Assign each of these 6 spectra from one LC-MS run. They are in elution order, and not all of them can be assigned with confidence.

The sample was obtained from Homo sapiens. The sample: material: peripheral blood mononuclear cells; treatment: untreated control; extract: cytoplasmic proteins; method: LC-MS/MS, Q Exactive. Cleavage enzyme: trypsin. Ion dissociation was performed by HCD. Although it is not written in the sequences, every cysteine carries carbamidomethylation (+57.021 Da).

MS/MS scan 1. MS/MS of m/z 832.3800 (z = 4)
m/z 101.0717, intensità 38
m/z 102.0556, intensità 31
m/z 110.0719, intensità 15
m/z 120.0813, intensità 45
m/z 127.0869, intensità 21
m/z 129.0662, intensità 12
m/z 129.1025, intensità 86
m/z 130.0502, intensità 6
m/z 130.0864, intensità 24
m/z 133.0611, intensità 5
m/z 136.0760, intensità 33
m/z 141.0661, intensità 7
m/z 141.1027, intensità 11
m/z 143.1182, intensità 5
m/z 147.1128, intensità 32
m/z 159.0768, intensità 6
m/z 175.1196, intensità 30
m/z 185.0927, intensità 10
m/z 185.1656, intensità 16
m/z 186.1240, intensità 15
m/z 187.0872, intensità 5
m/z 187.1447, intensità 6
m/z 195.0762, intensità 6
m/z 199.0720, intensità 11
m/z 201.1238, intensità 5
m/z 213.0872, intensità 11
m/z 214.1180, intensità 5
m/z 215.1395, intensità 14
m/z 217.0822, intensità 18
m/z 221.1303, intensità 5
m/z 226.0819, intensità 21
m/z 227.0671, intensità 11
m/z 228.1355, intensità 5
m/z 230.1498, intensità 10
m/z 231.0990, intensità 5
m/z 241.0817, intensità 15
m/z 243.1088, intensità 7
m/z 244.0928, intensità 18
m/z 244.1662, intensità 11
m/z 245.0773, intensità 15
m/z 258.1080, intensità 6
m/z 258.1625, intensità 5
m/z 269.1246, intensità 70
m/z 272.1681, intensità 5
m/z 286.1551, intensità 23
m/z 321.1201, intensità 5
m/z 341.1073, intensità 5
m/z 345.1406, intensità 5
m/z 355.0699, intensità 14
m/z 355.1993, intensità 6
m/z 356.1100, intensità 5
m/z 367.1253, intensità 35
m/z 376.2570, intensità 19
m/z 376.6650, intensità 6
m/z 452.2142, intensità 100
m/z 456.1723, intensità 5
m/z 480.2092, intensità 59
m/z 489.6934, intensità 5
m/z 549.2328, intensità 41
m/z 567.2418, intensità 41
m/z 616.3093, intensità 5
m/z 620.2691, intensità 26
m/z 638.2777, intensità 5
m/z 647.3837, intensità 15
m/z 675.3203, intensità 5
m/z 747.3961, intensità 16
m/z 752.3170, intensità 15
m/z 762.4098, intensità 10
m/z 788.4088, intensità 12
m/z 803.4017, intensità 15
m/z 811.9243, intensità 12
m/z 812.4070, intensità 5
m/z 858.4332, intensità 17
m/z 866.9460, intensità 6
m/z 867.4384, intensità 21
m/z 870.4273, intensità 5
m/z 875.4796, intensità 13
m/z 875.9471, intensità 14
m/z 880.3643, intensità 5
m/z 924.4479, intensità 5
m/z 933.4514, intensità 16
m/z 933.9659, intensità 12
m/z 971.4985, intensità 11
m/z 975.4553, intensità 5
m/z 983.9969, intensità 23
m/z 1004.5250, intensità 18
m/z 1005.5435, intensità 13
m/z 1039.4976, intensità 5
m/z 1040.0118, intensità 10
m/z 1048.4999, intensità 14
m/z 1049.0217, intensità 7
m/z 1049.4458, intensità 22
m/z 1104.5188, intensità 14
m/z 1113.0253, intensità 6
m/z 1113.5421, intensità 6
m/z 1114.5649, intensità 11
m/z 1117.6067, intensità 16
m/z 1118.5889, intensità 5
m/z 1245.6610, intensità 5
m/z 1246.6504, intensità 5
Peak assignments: 101.0717 (immonium Q), 102.0556 (immonium E), 120.0813 (immonium F), 129.1025 (y1-H2O), 130.0864 (y1-NH3), 147.1128 (y1), 345.1406 (internal TDQ), 376.2570 (y3), 647.3837 (y5), 747.3961 (y12++), 762.4098 (y6), 803.4017 (y13-NH3++), 811.9243 (y13++), 866.9460 (y14-H2O++), 867.4384 (y14-NH3++), 875.4796 (y7), 875.9471 (y14++), 924.4479 (y15-H2O++), 933.4514 (y15++), 975.4553 (y16-NH3++), 983.9969 (y16++), 1004.5250 (y8), 1039.4976 (y17-H2O++), 1040.0118 (y17-NH3++), 1048.4999 (y17++), 1104.5188 (y18-NH3++), 1113.0253 (y18++), 1117.6067 (y9), 1245.6610 (y10)
Ranking:
  (+42.01)-QGMDLSANQDEETDQETFQLEIDRDTKK | firm, 99%
Intensity explained: 34%
Bonds covered: 15 of 27
Source protein: Fascin (FSCN1, Q16658)
Protein positions: 277-304

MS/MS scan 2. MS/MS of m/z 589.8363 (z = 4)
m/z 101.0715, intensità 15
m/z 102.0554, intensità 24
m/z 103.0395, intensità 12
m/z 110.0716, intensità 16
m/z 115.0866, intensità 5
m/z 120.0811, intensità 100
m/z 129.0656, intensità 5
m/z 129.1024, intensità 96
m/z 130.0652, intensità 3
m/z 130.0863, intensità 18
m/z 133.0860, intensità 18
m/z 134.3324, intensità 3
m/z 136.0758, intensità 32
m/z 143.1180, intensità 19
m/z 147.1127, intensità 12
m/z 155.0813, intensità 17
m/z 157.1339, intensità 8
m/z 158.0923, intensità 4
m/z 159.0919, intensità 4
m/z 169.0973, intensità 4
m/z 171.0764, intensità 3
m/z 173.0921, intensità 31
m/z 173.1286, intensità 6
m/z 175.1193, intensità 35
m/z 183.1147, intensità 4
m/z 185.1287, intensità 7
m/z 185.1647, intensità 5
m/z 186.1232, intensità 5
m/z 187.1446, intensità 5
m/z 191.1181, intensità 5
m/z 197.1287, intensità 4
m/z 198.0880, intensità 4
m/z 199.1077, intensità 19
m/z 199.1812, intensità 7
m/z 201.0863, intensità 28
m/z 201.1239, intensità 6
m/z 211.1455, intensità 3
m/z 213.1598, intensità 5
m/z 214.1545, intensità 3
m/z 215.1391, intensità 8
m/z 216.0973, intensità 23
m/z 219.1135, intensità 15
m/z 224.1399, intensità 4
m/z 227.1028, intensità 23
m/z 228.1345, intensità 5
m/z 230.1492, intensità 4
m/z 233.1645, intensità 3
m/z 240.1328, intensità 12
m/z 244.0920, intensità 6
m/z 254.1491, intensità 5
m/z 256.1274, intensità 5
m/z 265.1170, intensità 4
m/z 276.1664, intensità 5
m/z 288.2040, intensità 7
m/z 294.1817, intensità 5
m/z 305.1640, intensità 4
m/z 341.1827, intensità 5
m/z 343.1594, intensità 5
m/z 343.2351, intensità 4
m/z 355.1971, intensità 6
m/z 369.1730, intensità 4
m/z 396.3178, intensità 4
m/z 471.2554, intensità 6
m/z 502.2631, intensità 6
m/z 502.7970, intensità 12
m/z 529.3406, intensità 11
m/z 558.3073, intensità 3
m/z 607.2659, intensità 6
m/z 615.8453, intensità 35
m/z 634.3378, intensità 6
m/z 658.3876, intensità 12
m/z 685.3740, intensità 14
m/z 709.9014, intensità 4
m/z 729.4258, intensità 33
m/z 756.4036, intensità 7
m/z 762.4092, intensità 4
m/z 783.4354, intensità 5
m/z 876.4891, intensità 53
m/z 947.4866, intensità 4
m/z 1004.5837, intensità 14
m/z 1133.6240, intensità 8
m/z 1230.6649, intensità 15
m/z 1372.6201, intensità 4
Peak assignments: 101.0715 (immonium Q), 102.0554 (immonium E), 120.0811 (immonium F), 158.0923 (y1-NH3), 175.1193 (y1), 187.1446 (a2), 197.1287 (b2-H2O), 215.1391 (b2), 288.2040 (y2), 343.1594 (internal N(+0.98)QV), 343.2351 (b3), 355.1971 (internal PEK), 471.2554 (internal KN(+0.98)QV), 502.2631 (internal PEKF), 502.7970 (y8++), 529.3406 (y4), 558.3073 (y9-H2O++), 615.8453 (y10++), 658.3876 (y5), 729.4258 (y6), 876.4891 (y7), 1004.5837 (y8), 1133.6240 (y9), 1230.6649 (y10)
Ranking:
  ITKN(+0.98)QVSQLLPEKFAEQLIR | tentative, 40%
  ITKNQ(+0.98)VSQLLPEKFAEQLIR | speculative, 30%
  ITKNQVSQ(+0.98)LLPEKFAEQLIR | speculative, 25%
Positional isomers that this scan does not fully resolve.
Source protein: Deoxynucleoside triphosphate triphosphohydrolase SAMHD1 (SAMHD1, Q9Y3Z3)
Protein positions: 532-551

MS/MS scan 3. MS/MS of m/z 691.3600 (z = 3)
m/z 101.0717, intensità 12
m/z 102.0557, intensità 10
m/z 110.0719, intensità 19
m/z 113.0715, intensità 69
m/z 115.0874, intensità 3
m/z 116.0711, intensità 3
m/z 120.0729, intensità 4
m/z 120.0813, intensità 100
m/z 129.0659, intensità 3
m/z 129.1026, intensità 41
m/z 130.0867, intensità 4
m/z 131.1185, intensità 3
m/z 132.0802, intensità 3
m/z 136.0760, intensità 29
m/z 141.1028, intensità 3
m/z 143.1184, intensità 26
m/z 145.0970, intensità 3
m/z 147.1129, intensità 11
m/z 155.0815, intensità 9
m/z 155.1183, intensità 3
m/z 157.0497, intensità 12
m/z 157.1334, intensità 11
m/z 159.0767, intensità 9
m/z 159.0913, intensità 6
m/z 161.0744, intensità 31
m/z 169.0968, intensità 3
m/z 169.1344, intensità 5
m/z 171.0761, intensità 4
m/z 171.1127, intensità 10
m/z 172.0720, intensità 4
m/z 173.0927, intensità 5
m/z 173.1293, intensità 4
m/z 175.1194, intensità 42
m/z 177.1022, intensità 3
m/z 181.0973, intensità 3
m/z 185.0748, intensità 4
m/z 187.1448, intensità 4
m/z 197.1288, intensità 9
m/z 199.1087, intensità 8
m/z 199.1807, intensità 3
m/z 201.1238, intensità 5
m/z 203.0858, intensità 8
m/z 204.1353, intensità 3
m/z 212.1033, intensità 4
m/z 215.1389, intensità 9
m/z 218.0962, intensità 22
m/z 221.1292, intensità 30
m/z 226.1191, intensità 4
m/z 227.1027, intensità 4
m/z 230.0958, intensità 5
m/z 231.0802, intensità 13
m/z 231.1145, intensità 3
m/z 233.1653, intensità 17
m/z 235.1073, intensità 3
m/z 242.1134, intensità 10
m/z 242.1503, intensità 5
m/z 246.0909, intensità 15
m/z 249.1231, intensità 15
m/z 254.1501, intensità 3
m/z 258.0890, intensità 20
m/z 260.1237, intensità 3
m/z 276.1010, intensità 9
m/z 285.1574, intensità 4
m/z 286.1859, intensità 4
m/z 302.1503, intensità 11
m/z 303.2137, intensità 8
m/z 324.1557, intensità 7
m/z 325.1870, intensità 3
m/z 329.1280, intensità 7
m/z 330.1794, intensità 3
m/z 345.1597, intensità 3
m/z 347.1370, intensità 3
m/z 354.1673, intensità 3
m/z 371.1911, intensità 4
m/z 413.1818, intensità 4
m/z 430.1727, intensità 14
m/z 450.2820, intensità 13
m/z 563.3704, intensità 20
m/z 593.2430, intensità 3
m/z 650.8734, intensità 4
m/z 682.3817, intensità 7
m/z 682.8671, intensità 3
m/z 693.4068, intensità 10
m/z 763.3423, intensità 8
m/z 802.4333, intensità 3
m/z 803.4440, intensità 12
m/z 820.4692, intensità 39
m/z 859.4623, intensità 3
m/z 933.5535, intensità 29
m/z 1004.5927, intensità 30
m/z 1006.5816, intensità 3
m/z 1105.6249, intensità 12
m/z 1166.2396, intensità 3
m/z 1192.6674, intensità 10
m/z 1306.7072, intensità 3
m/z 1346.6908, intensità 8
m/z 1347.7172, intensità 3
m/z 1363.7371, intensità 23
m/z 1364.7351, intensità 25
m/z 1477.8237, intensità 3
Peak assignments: 101.0717 (immonium Q), 102.0557 (immonium E), 120.0813 (immonium F), 175.1194 (y1), 242.1134 (internal AST-H2O), 260.1237 (internal AST), 285.1574 (internal IGN), 286.1859 (y2-NH3), 303.2137 (y2), 371.1911 (internal IQE), 450.2820 (y3), 563.3704 (y4), 682.3817 (y12++), 803.4440 (y6-NH3), 820.4692 (y6), 933.5535 (y7), 1004.5927 (y8), 1105.6249 (y9), 1192.6674 (y10), 1306.7072 (y11), 1346.6908 (y12-NH3), 1363.7371 (y12), 1364.7351 (y12 isotope)
Ranking:
  (+42.01)-M(+15.99)ASTFIGNSTAIQELFKR | good, 90%
Intensity explained: 39%
Bonds covered: 11 of 17
Source protein: Tubulin beta-6 chain (TUBB6, Q9BUF5)
Protein positions: 363-380

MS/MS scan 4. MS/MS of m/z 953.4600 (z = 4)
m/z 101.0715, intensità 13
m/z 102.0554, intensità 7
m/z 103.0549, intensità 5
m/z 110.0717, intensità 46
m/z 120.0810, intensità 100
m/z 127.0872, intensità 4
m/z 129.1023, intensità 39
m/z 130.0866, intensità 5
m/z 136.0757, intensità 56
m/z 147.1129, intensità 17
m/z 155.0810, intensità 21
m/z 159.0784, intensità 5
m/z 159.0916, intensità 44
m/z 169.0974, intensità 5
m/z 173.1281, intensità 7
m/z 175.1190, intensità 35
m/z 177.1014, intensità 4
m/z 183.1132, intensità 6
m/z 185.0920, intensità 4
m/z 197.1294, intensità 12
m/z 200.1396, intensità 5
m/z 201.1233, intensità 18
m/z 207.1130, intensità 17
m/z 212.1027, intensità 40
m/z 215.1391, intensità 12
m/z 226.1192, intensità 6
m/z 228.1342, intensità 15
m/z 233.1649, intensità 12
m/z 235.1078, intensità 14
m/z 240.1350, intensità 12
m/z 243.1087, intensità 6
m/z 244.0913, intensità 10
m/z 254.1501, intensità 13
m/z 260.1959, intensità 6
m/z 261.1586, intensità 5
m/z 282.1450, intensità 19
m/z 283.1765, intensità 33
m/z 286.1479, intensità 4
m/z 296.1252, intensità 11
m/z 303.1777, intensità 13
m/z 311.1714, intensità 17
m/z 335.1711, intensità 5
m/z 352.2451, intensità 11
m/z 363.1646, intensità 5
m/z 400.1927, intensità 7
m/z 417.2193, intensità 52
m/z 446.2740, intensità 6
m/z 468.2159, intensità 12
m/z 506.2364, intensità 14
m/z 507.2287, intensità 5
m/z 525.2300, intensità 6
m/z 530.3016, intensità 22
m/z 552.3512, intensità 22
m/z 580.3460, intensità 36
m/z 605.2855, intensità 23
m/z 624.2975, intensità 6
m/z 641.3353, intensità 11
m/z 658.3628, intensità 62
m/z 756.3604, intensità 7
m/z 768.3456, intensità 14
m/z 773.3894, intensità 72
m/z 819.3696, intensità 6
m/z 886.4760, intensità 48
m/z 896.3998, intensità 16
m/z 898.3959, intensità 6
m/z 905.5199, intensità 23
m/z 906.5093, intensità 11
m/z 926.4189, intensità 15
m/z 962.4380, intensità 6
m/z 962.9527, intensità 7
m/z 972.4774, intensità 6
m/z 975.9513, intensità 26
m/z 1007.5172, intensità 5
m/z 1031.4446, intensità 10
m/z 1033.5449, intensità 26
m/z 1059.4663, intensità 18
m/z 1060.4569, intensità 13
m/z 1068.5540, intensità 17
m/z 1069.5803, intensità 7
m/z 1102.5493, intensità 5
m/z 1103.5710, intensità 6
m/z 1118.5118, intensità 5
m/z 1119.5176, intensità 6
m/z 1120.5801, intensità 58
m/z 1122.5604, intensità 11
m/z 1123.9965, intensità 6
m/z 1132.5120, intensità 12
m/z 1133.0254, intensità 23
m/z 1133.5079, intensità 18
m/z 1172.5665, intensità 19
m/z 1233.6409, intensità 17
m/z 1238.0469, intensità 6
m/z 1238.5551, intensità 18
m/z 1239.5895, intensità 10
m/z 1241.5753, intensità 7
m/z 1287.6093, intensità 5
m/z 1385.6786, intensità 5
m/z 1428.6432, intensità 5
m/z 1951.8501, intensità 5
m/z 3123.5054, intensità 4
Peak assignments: 101.0715 (immonium Q), 102.0554 (immonium E), 110.0717 (immonium H), 120.0810 (immonium F), 127.0872 (internal PG-CO), 136.0757 (immonium Y), 155.0810 (internal PG), 159.0916 (immonium W), 173.1281 (internal LS-CO), 175.1190 (y1), 183.1132 (internal LS-H2O), 185.0920 (internal PS), 197.1294 (internal VP), 200.1396 (internal IN-CO), 201.1233 (internal LS), 207.1130 (internal SF-CO), 212.1027 (internal PGG), 228.1342 (internal IN), 233.1649 (internal FL-CO), 235.1078 (internal SF), 243.1087 (internal NQ), 244.0913 (internal DQ), 254.1501 (internal GVP), 261.1586 (internal FL), 286.1479 (y2-NH3), 303.1777 (y2), 311.1714 (internal PGGV), 400.1927 (y3-NH3), 417.2193 (y3), 506.2364 (internal PDHGV), 525.2300 (internal PSEPGG), 530.3016 (y4), 641.3353 (y5-NH3), 658.3628 (y5), 756.3604 (y6-NH3), 773.3894 (y6), 886.4760 (y7), 1033.5449 (y8), 1102.5493 (y9-H2O), 1120.5801 (y9), 1233.6409 (y10)
Ranking:
  (+43.01)-EIWHYQYLSWPDHGVPSEPGGVLSFLDQINQR | good, 90%
Intensity explained: 58%
Bonds covered: 10 of 31
Source protein: Tyrosine-protein phosphatase non-receptor type 6 (PTPN6, P29350)
Protein positions: 408-439

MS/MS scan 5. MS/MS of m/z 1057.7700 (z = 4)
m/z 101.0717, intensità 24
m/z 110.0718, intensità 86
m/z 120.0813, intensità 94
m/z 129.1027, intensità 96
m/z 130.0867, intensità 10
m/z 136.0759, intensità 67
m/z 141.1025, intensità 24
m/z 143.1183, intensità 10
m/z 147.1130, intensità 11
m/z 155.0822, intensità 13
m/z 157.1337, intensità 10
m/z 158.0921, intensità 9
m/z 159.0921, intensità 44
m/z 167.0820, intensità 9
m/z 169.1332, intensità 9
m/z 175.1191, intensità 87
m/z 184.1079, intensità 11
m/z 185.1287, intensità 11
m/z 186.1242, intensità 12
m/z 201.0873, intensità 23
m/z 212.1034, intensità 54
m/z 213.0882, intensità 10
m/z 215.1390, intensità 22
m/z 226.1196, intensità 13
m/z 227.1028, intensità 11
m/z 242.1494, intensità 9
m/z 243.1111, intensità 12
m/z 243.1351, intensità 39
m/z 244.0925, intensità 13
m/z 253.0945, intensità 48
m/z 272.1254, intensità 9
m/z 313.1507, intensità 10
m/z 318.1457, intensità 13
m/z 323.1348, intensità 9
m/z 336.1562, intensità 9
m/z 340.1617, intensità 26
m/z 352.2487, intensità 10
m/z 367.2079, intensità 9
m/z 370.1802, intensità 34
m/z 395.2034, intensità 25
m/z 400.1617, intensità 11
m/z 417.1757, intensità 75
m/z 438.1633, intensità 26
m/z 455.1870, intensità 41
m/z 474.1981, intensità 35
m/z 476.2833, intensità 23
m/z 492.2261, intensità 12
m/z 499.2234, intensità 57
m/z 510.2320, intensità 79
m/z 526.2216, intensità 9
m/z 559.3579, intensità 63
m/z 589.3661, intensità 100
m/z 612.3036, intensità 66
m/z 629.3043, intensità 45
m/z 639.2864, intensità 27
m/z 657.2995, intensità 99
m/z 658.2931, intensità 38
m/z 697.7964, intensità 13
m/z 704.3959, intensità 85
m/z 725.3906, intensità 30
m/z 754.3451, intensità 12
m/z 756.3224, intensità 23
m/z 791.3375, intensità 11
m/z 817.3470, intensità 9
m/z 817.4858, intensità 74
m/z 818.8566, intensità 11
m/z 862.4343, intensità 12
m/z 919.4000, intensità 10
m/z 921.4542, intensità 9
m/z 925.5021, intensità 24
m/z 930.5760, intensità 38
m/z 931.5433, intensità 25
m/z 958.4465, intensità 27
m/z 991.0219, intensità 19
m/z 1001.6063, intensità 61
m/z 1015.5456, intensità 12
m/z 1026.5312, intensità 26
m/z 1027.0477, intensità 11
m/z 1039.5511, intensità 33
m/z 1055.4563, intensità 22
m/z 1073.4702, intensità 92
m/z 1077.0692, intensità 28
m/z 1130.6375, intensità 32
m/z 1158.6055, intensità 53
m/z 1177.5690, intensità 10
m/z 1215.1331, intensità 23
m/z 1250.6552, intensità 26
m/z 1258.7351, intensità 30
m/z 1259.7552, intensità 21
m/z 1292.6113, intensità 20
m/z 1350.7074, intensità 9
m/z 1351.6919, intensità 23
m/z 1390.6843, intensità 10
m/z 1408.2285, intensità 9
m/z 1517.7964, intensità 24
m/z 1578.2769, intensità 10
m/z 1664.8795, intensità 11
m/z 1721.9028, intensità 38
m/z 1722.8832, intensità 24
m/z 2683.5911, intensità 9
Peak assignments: 101.0717 (immonium Q), 110.0718 (immonium H), 120.0813 (immonium F), 136.0759 (immonium Y), 155.0822 (internal PG), 157.1337 (internal AL-CO), 158.0921 (y1-NH3), 175.1191 (y1), 184.1079 (internal PN-CO), 185.1287 (internal AL), 186.1242 (internal KG), 201.0873 (internal AE), 212.1034 (internal PN), 213.0882 (internal DP), 215.1390 (internal IT), 243.1111 (internal NQ), 244.0925 (internal QD), 253.0945 (internal HD), 272.1254 (internal AEA), 318.1457 (internal YTA-H2O), 336.1562 (internal YTA), 340.1617 (internal PNQ), 367.2079 (a4), 395.2034 (b4), 400.1617 (internal HDF), 417.1757 (internal DFPG), 455.1870 (internal DPNQ), 474.1981 (internal FDPN), 476.2833 (y4), 492.2261 (b5-H2O), 510.2320 (b5), 589.3661 (y5), 629.3043 (a6), 639.2864 (b6-H2O), 657.2995 (b6), 697.7964 (b13-H2O++), 704.3959 (y6), 754.3451 (b7), 791.3375 (b15-NH3++), 817.4858 (y7), 925.5021 (y17++), 930.5760 (y8), 958.4465 (b9), 991.0219 (y18++), 1001.6063 (y9), 1026.5312 (y19++), 1055.4563 (b10-H2O), 1073.4702 (b10), 1077.0692 (y20++), 1130.6375 (y10), 1158.6055 (y21++), 1215.1331 (y22++), 1250.6552 (y23++), 1258.7351 (y11), 1350.7074 (y25++), 1390.6843 (y38+++), 1408.2285 (y26++), 1517.7964 (y14), 1664.8795 (y15), 1721.9028 (y16)
Ranking:
  GSIHDFPGFDPNQDAEALYTAMKGFGSDKEAILDIITSR via the M+1 peak | fair, 75%
  GSIHDFPGFDPN(+0.98)QDAEALYTAMKGFGSDKEAILDIITSR | speculative, 5%
  GSIHDFPGFDPNQ(+0.98)DAEALYTAMKGFGSDKEAILDIITSR | speculative, 5%
Source protein: Annexin A6 (ANXA6, P08133)
Protein positions: 12-50

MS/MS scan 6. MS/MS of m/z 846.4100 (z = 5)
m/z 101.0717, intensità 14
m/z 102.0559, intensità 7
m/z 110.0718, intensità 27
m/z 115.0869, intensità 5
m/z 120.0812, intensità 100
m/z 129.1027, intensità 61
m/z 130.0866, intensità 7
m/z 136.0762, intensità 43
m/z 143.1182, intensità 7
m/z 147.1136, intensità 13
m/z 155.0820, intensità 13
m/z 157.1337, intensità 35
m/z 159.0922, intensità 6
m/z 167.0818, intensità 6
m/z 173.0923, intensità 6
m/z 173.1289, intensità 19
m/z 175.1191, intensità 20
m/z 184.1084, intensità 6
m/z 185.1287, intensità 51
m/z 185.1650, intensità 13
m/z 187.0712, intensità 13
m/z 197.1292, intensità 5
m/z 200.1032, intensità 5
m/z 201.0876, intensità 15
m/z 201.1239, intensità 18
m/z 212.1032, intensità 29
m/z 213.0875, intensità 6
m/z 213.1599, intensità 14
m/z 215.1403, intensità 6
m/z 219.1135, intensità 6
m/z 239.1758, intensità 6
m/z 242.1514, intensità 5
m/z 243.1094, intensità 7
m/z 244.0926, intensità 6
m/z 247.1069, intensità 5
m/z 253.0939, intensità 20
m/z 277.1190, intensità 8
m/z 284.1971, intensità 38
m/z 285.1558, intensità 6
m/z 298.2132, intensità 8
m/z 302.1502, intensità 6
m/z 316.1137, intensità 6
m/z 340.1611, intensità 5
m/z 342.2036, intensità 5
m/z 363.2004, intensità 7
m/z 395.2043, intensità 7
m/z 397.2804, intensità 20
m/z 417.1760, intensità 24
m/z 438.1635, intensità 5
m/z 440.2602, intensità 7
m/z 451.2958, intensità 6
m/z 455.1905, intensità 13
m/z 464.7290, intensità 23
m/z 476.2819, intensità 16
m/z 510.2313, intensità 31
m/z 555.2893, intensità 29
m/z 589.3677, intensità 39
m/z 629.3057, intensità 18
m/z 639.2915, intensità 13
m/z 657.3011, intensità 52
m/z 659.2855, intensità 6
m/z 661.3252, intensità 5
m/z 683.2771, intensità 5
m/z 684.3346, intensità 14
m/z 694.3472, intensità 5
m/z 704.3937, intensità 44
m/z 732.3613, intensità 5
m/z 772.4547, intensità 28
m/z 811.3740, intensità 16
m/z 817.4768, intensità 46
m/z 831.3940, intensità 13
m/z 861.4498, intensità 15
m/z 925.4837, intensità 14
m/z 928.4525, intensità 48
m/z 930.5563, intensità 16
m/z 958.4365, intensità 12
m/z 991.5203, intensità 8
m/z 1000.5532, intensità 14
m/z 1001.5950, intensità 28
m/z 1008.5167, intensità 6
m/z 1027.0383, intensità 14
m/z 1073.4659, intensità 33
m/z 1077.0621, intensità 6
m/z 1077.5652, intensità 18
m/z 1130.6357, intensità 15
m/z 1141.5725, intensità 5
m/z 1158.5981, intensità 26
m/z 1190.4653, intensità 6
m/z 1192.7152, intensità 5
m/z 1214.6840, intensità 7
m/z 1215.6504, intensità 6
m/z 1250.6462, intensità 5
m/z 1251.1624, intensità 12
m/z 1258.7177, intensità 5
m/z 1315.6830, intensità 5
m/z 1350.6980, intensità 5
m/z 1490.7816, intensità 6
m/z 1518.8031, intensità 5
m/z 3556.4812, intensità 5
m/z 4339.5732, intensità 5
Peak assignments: 101.0717 (immonium Q), 102.0559 (immonium E), 110.0718 (immonium H), 120.0812 (immonium F), 136.0762 (immonium Y), 155.0820 (internal PG), 157.1337 (internal AL-CO), 173.0923 (internal TA), 173.1289 (internal SI-CO), 175.1191 (y1), 185.1287 (internal AL), 187.0712 (internal DA), 197.1292 (internal IT-H2O), 201.0876 (internal AE), 201.1239 (internal SI), 213.0875 (internal DP), 215.1403 (internal IT), 244.0926 (internal N(+0.98)Q), 253.0939 (internal HD), 298.2132 (internal AIL), 302.1502 (internal FPG), 316.1137 (internal DAE), 342.2036 (internal ILD), 363.2004 (y3), 395.2043 (b4), 417.1760 (internal DFPG), 476.2819 (y4), 510.2313 (b5), 589.3677 (y5), 629.3057 (a6), 639.2915 (b6-H2O), 657.3011 (b6), 704.3937 (y6), 811.3740 (b8), 817.4768 (y7), 861.4498 (y16++), 930.5563 (y8), 958.4365 (b9), 1001.5950 (y9), 1073.4659 (b10), 1077.0621 (y20++), 1130.6357 (y10), 1158.5981 (y21++), 1250.6462 (y23++), 1258.7177 (y11), 1350.6980 (y25++)
Ranking:
  GSIHDFPGFDPN(+0.98)QDAEALYTAMKGFGSDKEAILDIITSR | tentative, 40%
  GSIHDFPGFDPNQDAEALYTAMKGFGSDKEAILDIITSR via the M+1 peak | speculative, 35%
  GSIHDFPGFDPNQ(+0.98)DAEALYTAMKGFGSDKEAILDIITSR | speculative, 25%
Source protein: Annexin A6 (ANXA6, P08133)
Protein positions: 12-50